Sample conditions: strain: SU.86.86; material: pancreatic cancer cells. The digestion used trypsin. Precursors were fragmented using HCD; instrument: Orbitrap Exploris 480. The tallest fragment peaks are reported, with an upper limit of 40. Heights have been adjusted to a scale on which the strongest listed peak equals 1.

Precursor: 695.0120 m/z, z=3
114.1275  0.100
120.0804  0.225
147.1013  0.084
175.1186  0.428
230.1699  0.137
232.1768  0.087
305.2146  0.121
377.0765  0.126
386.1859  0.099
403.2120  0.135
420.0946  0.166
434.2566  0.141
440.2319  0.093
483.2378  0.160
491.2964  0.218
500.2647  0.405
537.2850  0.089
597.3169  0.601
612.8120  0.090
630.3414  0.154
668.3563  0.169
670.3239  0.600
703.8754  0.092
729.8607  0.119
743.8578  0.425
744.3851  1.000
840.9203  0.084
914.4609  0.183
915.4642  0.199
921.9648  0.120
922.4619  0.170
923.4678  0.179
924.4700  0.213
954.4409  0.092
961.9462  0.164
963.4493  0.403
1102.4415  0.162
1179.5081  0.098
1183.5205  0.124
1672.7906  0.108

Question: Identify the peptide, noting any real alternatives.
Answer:
  [TMTpro]-EK[TMTpro]DY[Phospho]DFPPPMR, 0.99

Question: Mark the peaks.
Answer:
mz,ion
120.0804,imm. F
175.1186,y1
305.2146,tag ion
386.1859,y3-17
403.2120,y3
434.2566,b1
483.2378,y4-17
491.2964,b3^2+
500.2647,y4
597.3169,y5
612.8120,b4^2+
670.3239,b5^2+
743.8578,b6^2+
744.3851,y6
1102.4415,y8

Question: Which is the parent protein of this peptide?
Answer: Enhancer of filamentation 1 (NEDD9, Q14511), residues 238 to 248.

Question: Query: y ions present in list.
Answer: y1, y3, y4, y5, y6 and y8.

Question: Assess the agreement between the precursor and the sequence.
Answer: Error in ppm: 0.0 (calculated m/z 695.0120).